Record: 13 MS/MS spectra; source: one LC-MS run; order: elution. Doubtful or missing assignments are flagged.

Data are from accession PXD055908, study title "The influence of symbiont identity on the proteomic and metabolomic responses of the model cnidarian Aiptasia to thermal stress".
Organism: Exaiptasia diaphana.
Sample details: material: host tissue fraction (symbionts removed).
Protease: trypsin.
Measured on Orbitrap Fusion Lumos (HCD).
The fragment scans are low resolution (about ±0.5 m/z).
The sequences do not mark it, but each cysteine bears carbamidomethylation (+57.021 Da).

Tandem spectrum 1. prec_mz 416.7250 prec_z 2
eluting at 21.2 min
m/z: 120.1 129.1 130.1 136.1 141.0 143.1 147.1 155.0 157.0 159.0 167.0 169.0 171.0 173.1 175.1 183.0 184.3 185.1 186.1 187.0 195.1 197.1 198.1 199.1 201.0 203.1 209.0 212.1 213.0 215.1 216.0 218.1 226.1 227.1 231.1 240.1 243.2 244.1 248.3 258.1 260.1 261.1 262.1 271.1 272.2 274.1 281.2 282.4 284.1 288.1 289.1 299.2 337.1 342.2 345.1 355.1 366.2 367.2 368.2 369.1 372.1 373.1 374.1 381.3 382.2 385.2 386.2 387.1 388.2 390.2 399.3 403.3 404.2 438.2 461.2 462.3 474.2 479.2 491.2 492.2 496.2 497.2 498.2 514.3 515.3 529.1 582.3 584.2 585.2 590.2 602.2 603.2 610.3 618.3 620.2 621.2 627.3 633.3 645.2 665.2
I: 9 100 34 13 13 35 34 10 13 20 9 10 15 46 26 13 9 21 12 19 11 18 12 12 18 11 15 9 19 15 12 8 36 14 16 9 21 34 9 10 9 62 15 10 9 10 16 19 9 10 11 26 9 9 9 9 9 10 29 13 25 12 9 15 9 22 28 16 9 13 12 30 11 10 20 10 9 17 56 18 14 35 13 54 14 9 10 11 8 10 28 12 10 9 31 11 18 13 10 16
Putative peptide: unknown

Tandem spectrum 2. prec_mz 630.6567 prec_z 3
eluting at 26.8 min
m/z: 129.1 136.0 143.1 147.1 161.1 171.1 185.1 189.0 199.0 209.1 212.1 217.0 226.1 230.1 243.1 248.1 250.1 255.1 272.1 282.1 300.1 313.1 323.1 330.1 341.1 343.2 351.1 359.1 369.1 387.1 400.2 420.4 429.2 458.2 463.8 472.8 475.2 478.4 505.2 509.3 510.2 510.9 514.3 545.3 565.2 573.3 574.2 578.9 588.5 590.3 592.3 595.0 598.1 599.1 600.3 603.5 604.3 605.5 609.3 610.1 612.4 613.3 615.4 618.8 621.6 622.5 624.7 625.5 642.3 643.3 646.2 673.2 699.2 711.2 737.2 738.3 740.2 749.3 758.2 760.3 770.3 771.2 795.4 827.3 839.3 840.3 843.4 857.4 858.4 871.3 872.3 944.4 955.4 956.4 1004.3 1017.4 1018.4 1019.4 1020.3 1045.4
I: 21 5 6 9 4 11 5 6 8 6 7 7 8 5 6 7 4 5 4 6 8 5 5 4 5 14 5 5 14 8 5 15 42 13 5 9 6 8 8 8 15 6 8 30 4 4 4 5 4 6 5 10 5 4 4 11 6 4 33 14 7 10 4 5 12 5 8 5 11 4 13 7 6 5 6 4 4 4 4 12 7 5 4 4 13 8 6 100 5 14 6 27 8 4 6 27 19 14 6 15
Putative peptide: IRLGSDQTPGKM[+15.9949]DVSNR, probable, 85%; alternatively something else, unlikely, 15%
Chemical formula: C76H132N26O28S; Calculated monoisotopic mass: 1888.9425 Da; Explained intensity: 13%; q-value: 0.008; Protein: Uncharacterized protein (A0A913Y0X3)
Marked peaks: {"475.2": "y4", "590.3": "y5", "737.2": "y6", "369.1": "y6++", "642.3": "b6", "770.3": "b7", "871.3": "b8", "472.8": "b13+++", "458.2": "y4-NH3", "509.3": "b5-H2O", "510.2": "y9++ or b5-NH3", "643.3": "b6 13C", "872.3": "b8 13C"}

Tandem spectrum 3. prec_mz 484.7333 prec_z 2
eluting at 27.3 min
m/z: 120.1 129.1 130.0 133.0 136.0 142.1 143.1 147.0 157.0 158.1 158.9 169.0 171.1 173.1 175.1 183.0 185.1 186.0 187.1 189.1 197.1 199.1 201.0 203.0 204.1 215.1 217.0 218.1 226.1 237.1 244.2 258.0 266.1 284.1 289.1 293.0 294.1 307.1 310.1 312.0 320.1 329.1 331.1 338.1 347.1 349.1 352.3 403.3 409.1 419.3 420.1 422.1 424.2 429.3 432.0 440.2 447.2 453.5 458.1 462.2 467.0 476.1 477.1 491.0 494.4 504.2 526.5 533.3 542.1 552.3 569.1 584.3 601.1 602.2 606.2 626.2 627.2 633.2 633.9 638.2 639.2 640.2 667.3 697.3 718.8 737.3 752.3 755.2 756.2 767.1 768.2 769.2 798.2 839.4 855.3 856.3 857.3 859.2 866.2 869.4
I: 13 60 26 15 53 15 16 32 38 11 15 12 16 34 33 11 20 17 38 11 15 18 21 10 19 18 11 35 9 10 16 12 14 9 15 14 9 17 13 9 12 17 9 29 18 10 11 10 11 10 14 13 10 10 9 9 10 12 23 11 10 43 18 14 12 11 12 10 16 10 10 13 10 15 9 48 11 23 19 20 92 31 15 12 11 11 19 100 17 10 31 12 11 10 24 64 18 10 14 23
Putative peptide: ESIYEEAK, confident, 98%
Chemical formula: C42H65N9O17; Calculated monoisotopic mass: 967.4498 Da; Explained intensity: 27%; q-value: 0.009; Protein: protein disulfide-isomerase (A0A913Y074)
Marked peaks: {"147.0": "y1", "218.1": "y2", "347.1": "y3", "476.1": "y4", "639.2": "y5", "752.3": "y6", "839.4": "y7", "217.0": "b2", "129.1": "y1-H2O", "201.0": "y2-NH3", "329.1": "y3-H2O", "458.1": "y4-H2O", "199.1": "b2-H2O", "312.0": "b3-H2O", "189.1": "a2", "136.0": "Y immonium", "477.1": "y4 13C", "640.2": "y5 13C"}

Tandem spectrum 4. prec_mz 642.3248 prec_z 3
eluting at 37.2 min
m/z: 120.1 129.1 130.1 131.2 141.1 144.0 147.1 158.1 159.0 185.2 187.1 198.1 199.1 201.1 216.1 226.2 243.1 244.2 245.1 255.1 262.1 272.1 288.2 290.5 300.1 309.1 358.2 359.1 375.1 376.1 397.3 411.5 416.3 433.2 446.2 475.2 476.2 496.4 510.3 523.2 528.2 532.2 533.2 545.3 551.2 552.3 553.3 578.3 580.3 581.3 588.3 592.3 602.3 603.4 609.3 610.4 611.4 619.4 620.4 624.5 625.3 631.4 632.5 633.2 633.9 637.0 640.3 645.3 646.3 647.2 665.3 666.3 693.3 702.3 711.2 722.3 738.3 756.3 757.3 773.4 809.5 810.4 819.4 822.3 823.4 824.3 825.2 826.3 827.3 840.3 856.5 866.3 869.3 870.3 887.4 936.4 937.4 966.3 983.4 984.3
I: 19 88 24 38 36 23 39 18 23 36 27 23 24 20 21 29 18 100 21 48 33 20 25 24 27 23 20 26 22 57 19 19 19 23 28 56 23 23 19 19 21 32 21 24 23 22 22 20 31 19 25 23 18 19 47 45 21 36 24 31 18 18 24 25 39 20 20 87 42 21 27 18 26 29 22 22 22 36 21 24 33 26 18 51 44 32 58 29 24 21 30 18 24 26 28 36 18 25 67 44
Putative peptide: not identified

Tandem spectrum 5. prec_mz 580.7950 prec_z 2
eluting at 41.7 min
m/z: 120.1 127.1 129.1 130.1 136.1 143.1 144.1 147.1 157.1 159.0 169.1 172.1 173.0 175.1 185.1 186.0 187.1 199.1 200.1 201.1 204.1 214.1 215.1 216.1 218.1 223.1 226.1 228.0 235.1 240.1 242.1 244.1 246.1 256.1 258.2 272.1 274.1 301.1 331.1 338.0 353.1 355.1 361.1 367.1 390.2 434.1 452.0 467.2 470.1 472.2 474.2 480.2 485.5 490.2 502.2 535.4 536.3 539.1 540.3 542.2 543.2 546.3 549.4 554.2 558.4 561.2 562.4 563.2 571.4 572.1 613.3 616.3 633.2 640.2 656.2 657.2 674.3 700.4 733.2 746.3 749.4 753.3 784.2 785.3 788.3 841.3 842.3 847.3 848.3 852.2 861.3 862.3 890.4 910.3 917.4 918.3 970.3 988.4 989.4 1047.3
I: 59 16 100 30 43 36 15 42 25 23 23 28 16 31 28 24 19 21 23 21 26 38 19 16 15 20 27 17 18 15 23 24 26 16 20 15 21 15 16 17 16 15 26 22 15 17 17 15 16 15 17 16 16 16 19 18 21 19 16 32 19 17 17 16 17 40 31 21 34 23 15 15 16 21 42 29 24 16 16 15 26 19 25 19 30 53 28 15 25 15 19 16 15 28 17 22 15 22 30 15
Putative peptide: ENENLSLDVK, confident, 99%
Chemical formula: C48H81N13O20; Calculated monoisotopic mass: 1159.5721 Da; Explained intensity: 19%; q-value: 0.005; Protein: non-specific serine/threonine protein kinase (A0A913YCT5)
Marked peaks: {"147.1": "y1", "246.1": "y2", "361.1": "y3", "474.2": "y4", "561.2": "y5", "674.3": "y6", "788.3": "y7", "917.4": "y8", "244.1": "b2", "129.1": "y1-H2O", "228.0": "y2-H2O", "355.1": "b3-H2O", "470.1": "b4-NH3", "571.4": "prec-H2O++"}

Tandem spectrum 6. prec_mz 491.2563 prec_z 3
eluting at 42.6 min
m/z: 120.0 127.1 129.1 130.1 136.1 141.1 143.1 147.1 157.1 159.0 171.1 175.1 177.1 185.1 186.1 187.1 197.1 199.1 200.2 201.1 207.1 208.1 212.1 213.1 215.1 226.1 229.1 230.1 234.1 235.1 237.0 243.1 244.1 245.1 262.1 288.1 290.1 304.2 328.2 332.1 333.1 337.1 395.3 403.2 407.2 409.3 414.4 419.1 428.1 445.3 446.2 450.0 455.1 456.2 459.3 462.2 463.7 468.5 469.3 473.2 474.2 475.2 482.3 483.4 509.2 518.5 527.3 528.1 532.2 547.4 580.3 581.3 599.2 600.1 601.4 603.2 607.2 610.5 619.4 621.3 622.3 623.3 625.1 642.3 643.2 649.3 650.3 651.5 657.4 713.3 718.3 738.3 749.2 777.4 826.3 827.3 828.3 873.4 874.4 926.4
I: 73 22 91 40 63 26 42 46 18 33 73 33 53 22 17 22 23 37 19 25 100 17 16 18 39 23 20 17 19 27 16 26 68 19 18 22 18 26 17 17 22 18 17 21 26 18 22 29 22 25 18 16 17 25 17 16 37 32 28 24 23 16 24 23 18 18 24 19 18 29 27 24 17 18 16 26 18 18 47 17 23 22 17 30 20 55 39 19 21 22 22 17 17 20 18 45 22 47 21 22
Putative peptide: SFGSGYGGNSLLGKK, likely, 80%; alternatively something else, unlikely, 20%
Marked peaks: {"147.1": "y1", "332.1": "y3", "445.3": "y4", "873.4": "y9", "547.4": "y11++", "619.4": "y13++", "235.1": "b2", "713.3": "b8", "827.3": "b9", "414.4": "b9++", "129.1": "y1-H2O", "207.1": "a2", "599.2": "b6 or b13++", "120.0": "F immonium", "136.1": "Y immonium", "828.3": "b9 13C", "874.4": "y9 13C"}

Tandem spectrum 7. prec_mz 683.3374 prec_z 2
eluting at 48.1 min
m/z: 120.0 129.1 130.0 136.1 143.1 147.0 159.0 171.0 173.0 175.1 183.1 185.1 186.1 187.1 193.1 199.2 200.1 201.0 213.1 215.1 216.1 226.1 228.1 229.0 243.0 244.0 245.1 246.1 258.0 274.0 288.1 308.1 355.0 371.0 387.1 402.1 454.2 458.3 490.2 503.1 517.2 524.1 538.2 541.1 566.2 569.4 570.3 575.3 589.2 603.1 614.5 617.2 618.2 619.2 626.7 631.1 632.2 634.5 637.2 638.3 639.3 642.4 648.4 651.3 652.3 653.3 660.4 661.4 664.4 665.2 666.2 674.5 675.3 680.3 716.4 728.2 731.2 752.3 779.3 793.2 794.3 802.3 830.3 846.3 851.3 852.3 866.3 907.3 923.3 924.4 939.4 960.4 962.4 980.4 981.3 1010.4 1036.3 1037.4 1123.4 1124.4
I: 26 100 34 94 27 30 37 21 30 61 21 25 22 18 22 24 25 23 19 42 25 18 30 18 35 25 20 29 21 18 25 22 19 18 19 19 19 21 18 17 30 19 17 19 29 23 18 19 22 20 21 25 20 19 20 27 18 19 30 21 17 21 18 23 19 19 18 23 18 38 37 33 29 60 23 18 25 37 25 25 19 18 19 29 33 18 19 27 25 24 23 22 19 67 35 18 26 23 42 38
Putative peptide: LESGQVDLYDAR, confident, 99%
Chemical formula: C58H92N16O22; Calculated monoisotopic mass: 1364.6572 Da; Explained intensity: 23%; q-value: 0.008; Protein: VWFA domain-containing protein (A0A913XX11)
Marked peaks: {"175.1": "y1", "246.1": "y2", "524.1": "y4", "637.2": "y5", "752.3": "y6", "851.3": "y7", "490.2": "y8++", "1036.3": "y9", "1123.4": "y10", "626.7": "y11++", "243.0": "b2", "387.1": "b4", "228.1": "y2-H2O", "962.4": "y8-NH3", "215.1": "a2", "674.5": "prec-H2O++", "136.1": "Y immonium", "852.3": "y7 13C"}

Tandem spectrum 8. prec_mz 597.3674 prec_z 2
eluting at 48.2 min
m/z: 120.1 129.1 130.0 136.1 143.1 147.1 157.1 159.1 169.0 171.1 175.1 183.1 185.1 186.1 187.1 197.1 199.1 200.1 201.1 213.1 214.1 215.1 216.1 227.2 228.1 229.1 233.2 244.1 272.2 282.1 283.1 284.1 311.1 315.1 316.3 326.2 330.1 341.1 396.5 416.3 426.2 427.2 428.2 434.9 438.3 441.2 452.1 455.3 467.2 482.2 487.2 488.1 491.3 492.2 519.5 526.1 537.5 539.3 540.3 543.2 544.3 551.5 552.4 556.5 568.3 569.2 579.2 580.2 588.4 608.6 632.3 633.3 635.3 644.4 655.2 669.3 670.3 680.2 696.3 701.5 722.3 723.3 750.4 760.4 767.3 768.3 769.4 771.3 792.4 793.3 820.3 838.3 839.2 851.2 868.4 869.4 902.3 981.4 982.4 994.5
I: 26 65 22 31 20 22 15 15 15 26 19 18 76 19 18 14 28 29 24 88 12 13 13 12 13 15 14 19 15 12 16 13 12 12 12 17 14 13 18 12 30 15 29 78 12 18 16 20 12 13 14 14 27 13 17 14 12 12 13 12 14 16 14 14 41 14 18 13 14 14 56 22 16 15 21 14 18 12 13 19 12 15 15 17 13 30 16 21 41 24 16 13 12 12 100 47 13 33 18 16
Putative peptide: IVLPTNQPIAK, confident, 99%
Chemical formula: C55H96N14O15; Calculated monoisotopic mass: 1192.7180 Da; Explained intensity: 32%; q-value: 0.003; Protein: Beta-ureidopropionase (A0A913YWW3)
Marked peaks: {"147.1": "y1", "428.2": "y4", "670.3": "y6", "771.3": "y7", "868.4": "y8", "434.9": "y8++", "981.4": "y9", "491.3": "y9++", "213.1": "b2", "326.2": "b3", "129.1": "y1-H2O", "200.1": "y2-H2O", "185.1": "a2", "588.4": "prec-H2O++", "869.4": "y8 13C", "982.4": "y9 13C"}

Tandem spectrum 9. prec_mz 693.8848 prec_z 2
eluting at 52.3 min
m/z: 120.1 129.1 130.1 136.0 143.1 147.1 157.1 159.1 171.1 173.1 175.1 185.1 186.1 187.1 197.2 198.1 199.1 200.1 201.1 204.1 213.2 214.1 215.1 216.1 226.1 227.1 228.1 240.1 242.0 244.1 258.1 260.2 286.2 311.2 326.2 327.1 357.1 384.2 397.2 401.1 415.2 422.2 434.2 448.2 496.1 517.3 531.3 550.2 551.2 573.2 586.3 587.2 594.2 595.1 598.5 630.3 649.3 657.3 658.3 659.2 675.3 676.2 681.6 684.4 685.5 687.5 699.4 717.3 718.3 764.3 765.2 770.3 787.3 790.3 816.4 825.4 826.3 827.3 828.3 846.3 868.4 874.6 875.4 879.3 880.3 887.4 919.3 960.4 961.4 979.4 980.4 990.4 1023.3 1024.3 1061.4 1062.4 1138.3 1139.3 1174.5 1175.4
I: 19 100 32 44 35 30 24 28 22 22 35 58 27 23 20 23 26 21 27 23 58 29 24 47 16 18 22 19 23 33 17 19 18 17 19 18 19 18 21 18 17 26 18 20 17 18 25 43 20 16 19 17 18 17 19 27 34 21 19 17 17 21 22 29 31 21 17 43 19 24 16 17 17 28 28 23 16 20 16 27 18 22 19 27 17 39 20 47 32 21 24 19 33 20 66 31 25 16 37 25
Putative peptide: VLLTNESVINER, confident, 99%
Chemical formula: C59H103N17O21; Calculated monoisotopic mass: 1385.7514 Da; Explained intensity: 22%; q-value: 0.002
Marked peaks: {"175.1": "y1", "531.3": "y4", "630.3": "y5", "717.3": "y6", "846.3": "y7", "960.4": "y8", "1061.4": "y9", "1174.5": "y10", "213.2": "b2", "326.2": "b3", "157.1": "y1-H2O", "185.1": "a2", "718.3": "y6 13C", "961.4": "y8 13C", "1062.4": "y9 13C", "1175.4": "y10 13C"}

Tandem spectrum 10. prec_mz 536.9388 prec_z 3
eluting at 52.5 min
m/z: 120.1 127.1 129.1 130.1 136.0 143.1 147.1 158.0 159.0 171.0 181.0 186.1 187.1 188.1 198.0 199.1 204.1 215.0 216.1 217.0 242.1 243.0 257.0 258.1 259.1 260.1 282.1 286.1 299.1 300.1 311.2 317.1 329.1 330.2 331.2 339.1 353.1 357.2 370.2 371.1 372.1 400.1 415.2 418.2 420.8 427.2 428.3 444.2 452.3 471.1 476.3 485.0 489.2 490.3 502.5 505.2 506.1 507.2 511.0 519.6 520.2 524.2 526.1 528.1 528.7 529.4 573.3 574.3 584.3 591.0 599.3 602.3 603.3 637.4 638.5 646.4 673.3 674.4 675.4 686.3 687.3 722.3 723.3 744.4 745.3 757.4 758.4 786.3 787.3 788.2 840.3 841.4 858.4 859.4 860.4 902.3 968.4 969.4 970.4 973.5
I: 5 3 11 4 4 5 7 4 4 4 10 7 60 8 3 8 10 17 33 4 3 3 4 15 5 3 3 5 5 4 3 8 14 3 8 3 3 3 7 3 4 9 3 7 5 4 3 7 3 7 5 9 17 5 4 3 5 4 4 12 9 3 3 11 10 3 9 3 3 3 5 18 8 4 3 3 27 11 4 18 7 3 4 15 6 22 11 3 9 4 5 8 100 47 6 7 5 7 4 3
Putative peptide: AAVDQRFTSDSGGLGK, probable, 95%
Chemical formula: C67H109N21O25; Calculated monoisotopic mass: 1607.7903 Da; Explained intensity: 21%; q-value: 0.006; Protein: Calcineurin-like phosphoesterase domain-containing protein (A0A913WQ71)
Marked peaks: {"147.1": "y1", "204.1": "y2", "216.1": "y5++", "968.4": "y10", "485.0": "y10++", "143.1": "b2", "242.1": "b3", "489.2": "b9++", "129.1": "y1-H2O", "187.1": "y2-NH3", "329.1": "a4", "120.1": "F immonium"}

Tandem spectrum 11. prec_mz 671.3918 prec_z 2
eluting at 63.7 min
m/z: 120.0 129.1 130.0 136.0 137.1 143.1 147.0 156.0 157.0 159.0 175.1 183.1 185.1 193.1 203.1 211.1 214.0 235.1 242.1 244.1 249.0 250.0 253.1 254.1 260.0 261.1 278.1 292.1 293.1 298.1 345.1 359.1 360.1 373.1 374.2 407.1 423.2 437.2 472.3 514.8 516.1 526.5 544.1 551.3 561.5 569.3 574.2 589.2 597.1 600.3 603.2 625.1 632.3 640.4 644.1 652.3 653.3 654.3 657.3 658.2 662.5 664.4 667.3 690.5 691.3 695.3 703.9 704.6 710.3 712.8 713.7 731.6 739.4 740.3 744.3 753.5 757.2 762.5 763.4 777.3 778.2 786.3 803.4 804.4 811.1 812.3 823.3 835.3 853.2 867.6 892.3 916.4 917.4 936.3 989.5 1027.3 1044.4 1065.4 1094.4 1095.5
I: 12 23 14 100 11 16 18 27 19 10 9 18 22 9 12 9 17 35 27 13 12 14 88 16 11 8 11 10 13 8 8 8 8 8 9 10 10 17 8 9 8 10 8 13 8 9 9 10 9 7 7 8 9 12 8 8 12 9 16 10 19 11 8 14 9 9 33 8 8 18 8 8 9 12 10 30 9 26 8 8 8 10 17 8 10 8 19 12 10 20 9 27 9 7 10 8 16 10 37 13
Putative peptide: LAIQLNDTNLVK, probable, 90%
Chemical formula: C59H104N16O19; Calculated monoisotopic mass: 1340.7664 Da; Explained intensity: 13%; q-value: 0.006; Protein: 26S proteasome non-ATPase regulatory subunit 2 (A0A913XVU8)
Marked peaks: {"147.0": "y1", "359.1": "y3", "574.2": "y5", "345.1": "y6++", "803.4": "y7", "916.4": "y8", "1044.4": "y9", "185.1": "b2", "298.1": "b3", "653.3": "b6", "662.5": "prec-H2O++", "804.4": "y7 13C", "917.4": "y8 13C"}

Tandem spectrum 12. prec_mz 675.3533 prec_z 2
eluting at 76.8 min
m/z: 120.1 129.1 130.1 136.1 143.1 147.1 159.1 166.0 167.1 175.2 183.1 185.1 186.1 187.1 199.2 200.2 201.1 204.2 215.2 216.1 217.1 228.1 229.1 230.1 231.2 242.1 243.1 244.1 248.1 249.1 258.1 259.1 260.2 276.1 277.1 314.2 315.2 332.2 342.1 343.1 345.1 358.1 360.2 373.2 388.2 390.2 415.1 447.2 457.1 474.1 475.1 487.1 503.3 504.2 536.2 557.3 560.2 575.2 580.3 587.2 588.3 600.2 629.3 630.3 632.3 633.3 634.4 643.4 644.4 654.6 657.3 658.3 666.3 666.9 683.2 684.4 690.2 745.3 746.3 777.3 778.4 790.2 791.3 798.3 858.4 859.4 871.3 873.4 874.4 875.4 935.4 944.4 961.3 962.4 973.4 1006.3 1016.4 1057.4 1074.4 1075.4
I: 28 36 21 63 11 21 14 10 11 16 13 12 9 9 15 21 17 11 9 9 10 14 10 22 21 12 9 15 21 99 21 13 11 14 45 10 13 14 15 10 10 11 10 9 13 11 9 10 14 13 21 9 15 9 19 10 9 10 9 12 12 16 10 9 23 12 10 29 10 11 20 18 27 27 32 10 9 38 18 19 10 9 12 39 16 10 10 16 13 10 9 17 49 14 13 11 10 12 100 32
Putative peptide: QFTDIIEDLQK, probable, 90%; alternatively QFTDIIEDQLK, unlikely, 5%
The peaks leave doubt about the order of one residue pair.
Chemical formula: C60H96N14O21; Calculated monoisotopic mass: 1348.6874 Da; Explained intensity: 28%; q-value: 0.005; Protein: Dystonin-like (A0A913WYD5)
Marked peaks for the leading candidate: {"147.1": "y1", "388.2": "y3", "503.3": "y4", "632.3": "y5", "745.3": "y6", "373.2": "y6++", "858.4": "y7", "1074.4": "y9", "276.1": "b2", "129.1": "y1-H2O", "474.1": "b4-H2O", "475.1": "b4-NH3", "587.2": "b5-H2O", "944.4": "b8-H2O", "248.1": "a2", "258.1": "y2-NH3 or b2-H2O", "666.3": "prec-H2O++", "120.1": "F immonium", "633.3": "y5 13C", "746.3": "y6 13C", "859.4": "y7 13C"}

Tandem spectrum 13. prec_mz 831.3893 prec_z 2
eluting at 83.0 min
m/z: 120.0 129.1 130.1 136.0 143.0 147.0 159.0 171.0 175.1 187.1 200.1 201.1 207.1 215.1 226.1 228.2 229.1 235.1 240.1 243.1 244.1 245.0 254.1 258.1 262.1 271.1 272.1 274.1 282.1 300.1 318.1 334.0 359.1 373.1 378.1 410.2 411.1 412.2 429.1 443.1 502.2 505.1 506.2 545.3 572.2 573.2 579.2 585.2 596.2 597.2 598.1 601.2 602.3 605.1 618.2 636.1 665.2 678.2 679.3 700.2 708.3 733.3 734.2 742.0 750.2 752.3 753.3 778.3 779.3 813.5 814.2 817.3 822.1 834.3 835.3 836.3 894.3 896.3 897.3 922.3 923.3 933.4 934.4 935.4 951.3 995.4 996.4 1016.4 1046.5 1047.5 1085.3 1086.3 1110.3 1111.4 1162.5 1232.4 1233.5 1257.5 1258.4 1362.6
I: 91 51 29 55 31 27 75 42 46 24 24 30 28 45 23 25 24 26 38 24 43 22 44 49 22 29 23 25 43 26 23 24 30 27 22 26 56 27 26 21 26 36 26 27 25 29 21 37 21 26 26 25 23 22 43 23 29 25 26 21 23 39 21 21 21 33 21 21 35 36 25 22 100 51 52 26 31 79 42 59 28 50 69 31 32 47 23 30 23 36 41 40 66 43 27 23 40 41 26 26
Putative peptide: LGSFFDVYDLNEDK, confident, 99%
Chemical formula: C76H108N16O26; Calculated monoisotopic mass: 1660.7621 Da; Explained intensity: 31%; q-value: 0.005
Marked peaks: {"147.0": "y1", "262.1": "y2", "505.1": "y4", "618.2": "y5", "733.3": "y6", "896.3": "y7", "995.4": "y8", "1110.3": "y9", "1257.5": "y10", "171.0": "b2", "258.1": "b3", "373.1": "y3-H2O", "601.2": "y5-NH3", "240.1": "b3-H2O", "143.0": "a2", "1016.4": "a9", "822.1": "prec-H2O++", "120.0": "F immonium", "136.0": "Y immonium", "734.2": "y6 13C", "897.3": "y7 13C", "996.4": "y8 13C", "1111.4": "y9 13C", "1258.4": "y10 13C"}